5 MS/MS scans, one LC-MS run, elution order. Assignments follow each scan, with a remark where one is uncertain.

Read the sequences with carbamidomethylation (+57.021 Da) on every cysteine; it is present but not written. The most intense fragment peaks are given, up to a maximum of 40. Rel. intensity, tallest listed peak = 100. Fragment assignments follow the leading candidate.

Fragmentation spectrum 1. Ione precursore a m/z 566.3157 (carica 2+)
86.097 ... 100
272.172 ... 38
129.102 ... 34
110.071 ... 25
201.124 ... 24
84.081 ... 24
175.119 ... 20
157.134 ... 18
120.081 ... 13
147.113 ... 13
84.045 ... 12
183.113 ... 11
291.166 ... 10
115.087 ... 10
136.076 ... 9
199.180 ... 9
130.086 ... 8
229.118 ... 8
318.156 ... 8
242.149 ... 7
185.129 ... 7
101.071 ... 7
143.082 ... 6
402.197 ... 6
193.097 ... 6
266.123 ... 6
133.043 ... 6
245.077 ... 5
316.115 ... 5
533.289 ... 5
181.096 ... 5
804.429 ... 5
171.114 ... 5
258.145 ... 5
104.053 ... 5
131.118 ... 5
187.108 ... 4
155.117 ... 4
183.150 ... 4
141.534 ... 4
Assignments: 147.11 y1, 291.17 y3, 533.29 y5, 229.12 b2, 129.10 y1-H2O, 130.09 y1-NH3, 187.11 y2-NH3, 402.20 y4-H2O, 258.15 y5-H2O^2, 201.12 a2, 84.05 Imm-E-H2O, 84.08 Imm-K-NH3, 86.10 Imm-L/I
Rank 1: EVVSAIIESGK (55%)

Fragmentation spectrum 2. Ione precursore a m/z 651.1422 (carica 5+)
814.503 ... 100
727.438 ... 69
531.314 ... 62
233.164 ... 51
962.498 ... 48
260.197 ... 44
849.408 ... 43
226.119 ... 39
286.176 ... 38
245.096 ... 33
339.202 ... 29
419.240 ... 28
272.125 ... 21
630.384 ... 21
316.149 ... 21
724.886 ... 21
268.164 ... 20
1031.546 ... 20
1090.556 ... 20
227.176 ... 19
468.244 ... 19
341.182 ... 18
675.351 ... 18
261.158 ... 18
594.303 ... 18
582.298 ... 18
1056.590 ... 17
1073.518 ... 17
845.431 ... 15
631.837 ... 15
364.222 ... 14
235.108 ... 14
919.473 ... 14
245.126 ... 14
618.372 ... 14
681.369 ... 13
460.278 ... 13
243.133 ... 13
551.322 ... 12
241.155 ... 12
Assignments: 260.20 y2, 460.28 y4, 531.31 y5, 630.38 y6, 727.44 y7, 364.22 y7^2, 1056.59 y10, 286.18 b3, 675.35 b13^2, 724.89 b14^2, 845.43 y15-NH3^2, 268.16 b3-H2O, 272.13 DGV internal, 339.20 PVAA internal, 341.18 PDK internal, 468.24 PVAAE internal
Rank 1: SVVLMSHLGRPDGVPM[Oxidation]PDKYSLEPVAAELK (90%)
Explained intensity: 42%

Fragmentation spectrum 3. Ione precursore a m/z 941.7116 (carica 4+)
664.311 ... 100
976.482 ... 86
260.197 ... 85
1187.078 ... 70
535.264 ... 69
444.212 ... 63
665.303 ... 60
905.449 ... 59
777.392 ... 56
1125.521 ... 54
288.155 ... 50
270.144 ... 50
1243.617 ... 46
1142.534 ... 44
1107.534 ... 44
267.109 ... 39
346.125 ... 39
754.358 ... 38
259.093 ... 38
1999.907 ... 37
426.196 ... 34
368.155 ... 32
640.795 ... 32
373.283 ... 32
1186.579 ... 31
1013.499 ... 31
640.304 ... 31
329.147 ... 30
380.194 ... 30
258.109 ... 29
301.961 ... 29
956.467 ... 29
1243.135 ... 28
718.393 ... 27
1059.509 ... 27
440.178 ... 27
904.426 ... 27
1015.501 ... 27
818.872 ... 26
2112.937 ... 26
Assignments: 260.20 y2, 373.28 y3, 718.39 y6, 1186.58 y20^2, 1243.14 y21^2, 1107.53 y28^3, 444.21 b4, 1013.50 b9, 1142.53 b10, 640.30 b11^2, 754.36 b13^2, 818.87 b14^2, 426.20 b4-H2O, 1125.52 b10-NH3, 329.15 QEA internal, 346.13 SEE internal, 380.19 IEH internal, 1187.08 y20^2 13C
Rank 1: GEKEQQEAIEHIDEVQNEIDRLNEQASEEILK (90%)
Explained intensity: 43%

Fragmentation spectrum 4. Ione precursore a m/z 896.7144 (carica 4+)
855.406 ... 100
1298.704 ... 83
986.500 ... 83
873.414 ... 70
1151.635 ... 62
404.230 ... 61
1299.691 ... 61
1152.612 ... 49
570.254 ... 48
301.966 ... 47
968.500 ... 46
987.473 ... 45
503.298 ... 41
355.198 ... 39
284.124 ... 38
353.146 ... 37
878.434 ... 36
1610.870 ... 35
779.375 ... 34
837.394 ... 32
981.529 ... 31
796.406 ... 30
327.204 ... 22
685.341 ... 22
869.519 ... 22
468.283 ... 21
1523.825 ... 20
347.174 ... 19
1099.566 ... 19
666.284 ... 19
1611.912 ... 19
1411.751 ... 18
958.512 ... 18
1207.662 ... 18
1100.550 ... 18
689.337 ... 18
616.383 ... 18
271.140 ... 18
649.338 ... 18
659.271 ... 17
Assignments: 404.23 y3, 503.30 y4, 616.38 y5, 981.53 y8, 1151.64 y10, 1298.70 y11, 1610.87 y14, 1299.69 y24^2, 355.20 b4, 468.28 b5, 685.34 b7, 873.41 b9, 986.50 b10, 855.41 b9-H2O, 327.20 a4, 271.14 AAQ internal, 284.12 PEG internal, 347.17 AQF internal, 570.25 PEGSAQ internal
Rank 1: LPSGIGCSTILSPEGSAQFAAQIFGLNNHLVWAK (90%)
Explained intensity: 60%

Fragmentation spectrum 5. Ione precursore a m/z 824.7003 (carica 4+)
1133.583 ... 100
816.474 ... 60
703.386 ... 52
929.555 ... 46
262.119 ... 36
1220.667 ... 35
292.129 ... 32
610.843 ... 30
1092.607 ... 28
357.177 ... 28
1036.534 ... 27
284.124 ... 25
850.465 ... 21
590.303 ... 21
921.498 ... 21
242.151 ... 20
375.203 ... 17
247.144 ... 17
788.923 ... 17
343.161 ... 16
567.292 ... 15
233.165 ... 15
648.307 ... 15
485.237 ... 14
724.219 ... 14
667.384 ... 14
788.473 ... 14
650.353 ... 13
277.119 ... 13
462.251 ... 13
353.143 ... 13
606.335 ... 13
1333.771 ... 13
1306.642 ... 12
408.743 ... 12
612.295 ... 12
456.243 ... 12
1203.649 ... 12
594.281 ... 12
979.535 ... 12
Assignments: 650.35 y5, 850.47 y7, 921.50 y8, 1036.53 y9, 1133.58 y10, 567.29 y10^2, 703.39 b6, 816.47 b7, 408.74 b7^2, 929.56 b8, 1092.61 b9, 1220.67 b10, 610.84 b10^2, 1333.77 b11, 667.38 b11^2, 788.92 b13^2, 1203.65 b10-NH3, 788.47 a7, 242.15 QI internal, 247.14 VF internal, 262.12 FN internal, 277.12 EF internal, 284.12 PDA internal, 292.13 YQ internal, 343.16 QDV internal, 357.18 LQD internal, 375.20 FNL internal, 456.24 LQDV internal, 485.24 QLQD internal, 590.30 PINHQ internal, 612.30 PDASLQ internal
Rank 1: LPINHQIIYQLQDVFNLLPDASLQEFVK (90%)
Explained intensity: 87%

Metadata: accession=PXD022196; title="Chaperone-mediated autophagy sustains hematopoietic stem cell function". Organism(s): Mus musculus. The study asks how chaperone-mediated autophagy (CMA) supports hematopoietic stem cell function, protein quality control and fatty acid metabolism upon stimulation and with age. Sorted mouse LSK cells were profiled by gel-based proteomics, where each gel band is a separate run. Experimental condition: material: LSK cells (Lin- Sca-1+ c-Kit+ hematopoietic stem and progenitor cells); method: GeLC-MS/MS, Q Exactive HF, positive ion mode; fraction: gel band 04. Digestion of the proteins employed trypsin.